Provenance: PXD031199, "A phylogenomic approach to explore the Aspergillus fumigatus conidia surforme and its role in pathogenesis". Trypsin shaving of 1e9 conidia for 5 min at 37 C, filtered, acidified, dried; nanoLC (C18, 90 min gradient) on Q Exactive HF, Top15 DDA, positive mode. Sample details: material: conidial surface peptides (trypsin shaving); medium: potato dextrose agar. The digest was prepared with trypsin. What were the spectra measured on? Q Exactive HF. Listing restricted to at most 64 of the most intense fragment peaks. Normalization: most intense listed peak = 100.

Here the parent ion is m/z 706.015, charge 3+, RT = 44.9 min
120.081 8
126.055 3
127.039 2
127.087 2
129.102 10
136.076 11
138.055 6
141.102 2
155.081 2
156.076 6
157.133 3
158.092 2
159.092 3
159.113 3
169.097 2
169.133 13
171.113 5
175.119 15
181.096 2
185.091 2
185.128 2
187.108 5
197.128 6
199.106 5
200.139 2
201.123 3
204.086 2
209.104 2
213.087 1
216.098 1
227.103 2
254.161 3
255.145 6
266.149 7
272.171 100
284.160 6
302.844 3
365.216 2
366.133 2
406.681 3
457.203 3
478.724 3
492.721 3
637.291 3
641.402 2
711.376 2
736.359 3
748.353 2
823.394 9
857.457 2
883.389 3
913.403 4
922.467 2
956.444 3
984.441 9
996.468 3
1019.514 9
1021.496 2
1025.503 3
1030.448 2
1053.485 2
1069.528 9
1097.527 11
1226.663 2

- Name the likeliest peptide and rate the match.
  TPENEARDAIPVSVSYDPR [confident]

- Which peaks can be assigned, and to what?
  immonium Y	136.076
int. AI-CO	157.133
y1-NH3	158.092
int. VS-CO	159.113
int. VS-H2O	169.097
int. PV-CO	169.133
a2	171.113
y1	175.119
b2-H2O	181.096
int. DP-CO	185.091
int. AI	185.128
int. VS	187.108
int. PV	197.128
b2	199.106
int. DP	213.087
int. PE	227.103
y2-H2O	254.161
y2-NH3	255.145
int. PVS-H2O	266.149
y2	272.171
int. PVS	284.160
b8++	457.203
b9++	492.721
y5	637.291
y6	736.359
y7	823.394
b8	913.403
y8	922.467
a9	956.444
b9	984.441
y9	1019.514
a10	1069.528
b10	1097.527

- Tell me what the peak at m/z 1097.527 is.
  It is b10 at m/z 1097.527: the first 10 residues (TPENEARDAI), charge 1+.

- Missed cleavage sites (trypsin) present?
  The missed-cleavage count is 1, with no cut after R7.

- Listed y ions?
  y1, y2, y5, y6, y7, y8 and y9.